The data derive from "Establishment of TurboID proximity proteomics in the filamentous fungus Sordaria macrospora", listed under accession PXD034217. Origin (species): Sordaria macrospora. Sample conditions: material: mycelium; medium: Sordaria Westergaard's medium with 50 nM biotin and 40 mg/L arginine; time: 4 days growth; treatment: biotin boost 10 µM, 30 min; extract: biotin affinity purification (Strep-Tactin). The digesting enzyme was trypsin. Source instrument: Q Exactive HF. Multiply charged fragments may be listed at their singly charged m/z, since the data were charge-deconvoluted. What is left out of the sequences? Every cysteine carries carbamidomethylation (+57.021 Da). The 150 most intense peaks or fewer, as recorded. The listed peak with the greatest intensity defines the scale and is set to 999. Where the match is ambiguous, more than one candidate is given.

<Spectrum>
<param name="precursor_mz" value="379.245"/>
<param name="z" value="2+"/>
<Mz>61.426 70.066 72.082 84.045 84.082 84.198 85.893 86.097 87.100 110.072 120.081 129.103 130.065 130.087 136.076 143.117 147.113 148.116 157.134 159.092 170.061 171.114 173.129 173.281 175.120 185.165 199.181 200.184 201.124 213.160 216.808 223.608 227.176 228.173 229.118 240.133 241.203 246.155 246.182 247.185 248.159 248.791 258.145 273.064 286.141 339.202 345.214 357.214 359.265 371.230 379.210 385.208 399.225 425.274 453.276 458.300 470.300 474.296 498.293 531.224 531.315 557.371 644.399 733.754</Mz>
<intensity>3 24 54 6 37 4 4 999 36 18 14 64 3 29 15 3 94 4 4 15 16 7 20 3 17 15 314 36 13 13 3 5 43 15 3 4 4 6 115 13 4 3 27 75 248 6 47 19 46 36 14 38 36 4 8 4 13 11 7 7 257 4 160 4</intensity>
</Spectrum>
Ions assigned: 147.113 [y1] | 246.182 [y2] | 359.265 [y3] | 474.296 [y4] | 531.315 [y5] | 644.399 [y6] | 227.176 [b2] | 399.225 [b4] | 129.103 [y1-H2O] | 130.087 [y1-NH3] | 228.173 [y2-H2O] | 199.181 [a2] | 371.230 [a4] | 143.117 [internal LG-CO] | 171.114 [internal LG] | 185.165 [internal IV-CO] | 201.124 [internal DI-CO] | 213.160 [internal IV] | 229.118 [internal DI] | 286.141 [internal LGD] | 385.208 [internal GDIV] | 72.082 [V immonium] | 84.082 [K-NH3 immonium] | 86.097 [L/I immonium] | 87.100 [L/I immonium isotope] | 148.116 [y1 isotope] | 200.184 [a2 isotope] | 247.185 [y2 isotope]
Suggested sequence: LLGDIVK (0.99)
Mods: none
Molecular formula: C35H64N8O10
Bond coverage: 6 of 6
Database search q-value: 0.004
Protein: Pyruvate carboxylase (SMACR_05967, A0A8S8ZUM7)
Protein's organism: Sordaria macrospora
Precursor neutral mass: 756.475 Da
Peptide ends: one end was not made by the enzyme
Residues whose order the peaks leave open: none